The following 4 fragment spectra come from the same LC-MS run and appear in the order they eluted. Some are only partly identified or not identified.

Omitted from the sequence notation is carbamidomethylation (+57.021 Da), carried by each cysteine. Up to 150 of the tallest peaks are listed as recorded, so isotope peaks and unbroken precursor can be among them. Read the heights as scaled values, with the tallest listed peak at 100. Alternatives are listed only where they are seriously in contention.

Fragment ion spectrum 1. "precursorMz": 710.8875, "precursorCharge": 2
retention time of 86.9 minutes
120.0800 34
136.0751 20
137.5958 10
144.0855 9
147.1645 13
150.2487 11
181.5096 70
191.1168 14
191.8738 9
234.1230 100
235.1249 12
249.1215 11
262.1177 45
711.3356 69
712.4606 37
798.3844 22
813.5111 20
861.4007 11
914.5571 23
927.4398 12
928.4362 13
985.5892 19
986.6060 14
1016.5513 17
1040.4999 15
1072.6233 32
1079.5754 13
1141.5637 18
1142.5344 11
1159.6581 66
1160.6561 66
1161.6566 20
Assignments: 813.51 is y7, 914.56 is y8 +T, 985.59 is y9 +A, 1072.62 is y10 +S, 1159.66 is y11 +S, 262.12 is b2 +NF, 234.12 is a2, 120.08 is imm. F, 235.12 is a2 M+1, 1160.66 is y11 M+1, 1161.66 is y11 M+2
Top hit: NFSSATTPELLLK - 0.90
Cleavages seen: 5 of 12; Species: Homo sapiens

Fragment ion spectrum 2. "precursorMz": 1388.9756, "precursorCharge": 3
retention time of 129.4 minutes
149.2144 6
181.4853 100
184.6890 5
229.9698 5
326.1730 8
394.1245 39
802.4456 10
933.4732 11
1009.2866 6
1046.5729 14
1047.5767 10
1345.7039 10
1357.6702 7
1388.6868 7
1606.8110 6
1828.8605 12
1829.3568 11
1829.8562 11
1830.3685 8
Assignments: 802.45 is y7, 933.47 is y8 +M, 1046.57 is y9 +I, 1345.70 is y12 +GEI, 1357.67 is y24(2+), 1828.86 is y33(2+), 394.12 is b3 +YDD, 326.17 is internal-DIP, 1047.58 is y9 M+1, 1829.36 is y33(2+) M+1, 1829.86 is y33(2+) M+2, 1830.37 is y33(2+) M+3
Top hit: YDDIPVEATGNNCPPHIESFSDVEMGEIIMGNIELTR with an M+2 precursor - 0.50 / YDDIPVEATGSNCPPHIENFSDIDMGEIIMGNIELTR with an M+2 precursor - 0.05 / another sequence or form - 0.45
The fragments do not clearly separate these candidates.

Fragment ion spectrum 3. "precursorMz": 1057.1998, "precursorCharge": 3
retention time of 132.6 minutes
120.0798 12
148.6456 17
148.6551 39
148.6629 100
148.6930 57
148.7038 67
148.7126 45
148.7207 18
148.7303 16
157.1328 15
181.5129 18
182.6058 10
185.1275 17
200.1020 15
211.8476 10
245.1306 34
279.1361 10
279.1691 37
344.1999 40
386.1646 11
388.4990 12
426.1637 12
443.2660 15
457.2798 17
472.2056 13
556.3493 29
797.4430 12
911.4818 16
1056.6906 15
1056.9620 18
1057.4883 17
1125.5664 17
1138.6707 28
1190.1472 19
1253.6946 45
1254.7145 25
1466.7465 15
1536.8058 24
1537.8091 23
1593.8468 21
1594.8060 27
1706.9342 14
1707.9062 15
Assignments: 279.17 is y2 +LF, 245.13 is b2 +ML, 344.20 is b3 +V, 443.27 is b4 +V, 556.35 is b5 +L, 1138.67 is b10, 1253.69 is b11 +D, 1536.81 is b14 +PDA, 1593.85 is b15 +G, 1706.93 is b16 +I, 911.48 is b17(2+) +D, 386.16 is internal-DAQA, 120.08 is imm. F, 1537.81 is b14 M+1
Top hit: MLVVLLQANRDPDAGIDEAQVEQDAQALF - 0.90
Cleavages seen: 11 of 28; Species: Homo sapiens

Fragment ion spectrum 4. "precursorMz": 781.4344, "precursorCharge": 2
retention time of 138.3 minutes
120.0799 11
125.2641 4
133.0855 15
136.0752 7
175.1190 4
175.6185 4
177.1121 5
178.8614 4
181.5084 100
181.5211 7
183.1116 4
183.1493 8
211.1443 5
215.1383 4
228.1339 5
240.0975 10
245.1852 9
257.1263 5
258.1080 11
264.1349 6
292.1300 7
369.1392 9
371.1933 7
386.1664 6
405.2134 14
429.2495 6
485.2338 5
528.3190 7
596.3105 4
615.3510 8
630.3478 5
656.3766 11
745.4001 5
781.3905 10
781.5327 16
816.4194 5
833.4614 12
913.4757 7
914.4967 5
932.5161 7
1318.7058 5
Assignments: 245.19 is y2 +LL, 630.35 is y5 +QQE, 292.13 is b2 +QY, 405.21 is b3 +L, 615.35 is b5 +PI, 833.46 is b7 +FA, 932.52 is b8 +V, 485.23 is b4-NH3, 745.40 is b6-NH3, 264.13 is a2, 371.19 is internal-QEL, 386.17 is internal-QQE, 429.25 is internal-PIFA, 528.32 is internal-PIFAV, 656.38 is internal-PIFAVQ, 120.08 is imm. F, 136.08 is imm. Y
Top hit: QYLPIFAVQQELL - 0.99
Cleavages seen: 6 of 12; Species: Homo sapiens

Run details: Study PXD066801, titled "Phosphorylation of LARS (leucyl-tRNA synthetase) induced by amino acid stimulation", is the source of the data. Derived from Homo sapiens. The sample: strain: HEK293T; material: cells; genotype: overexpression of FLAG-tagged LARS; extract: anti-FLAG affinity purification, in-gel digest of LARS band. The digest was prepared with trypsin. Analysis was carried out on Orbitrap Eclipse.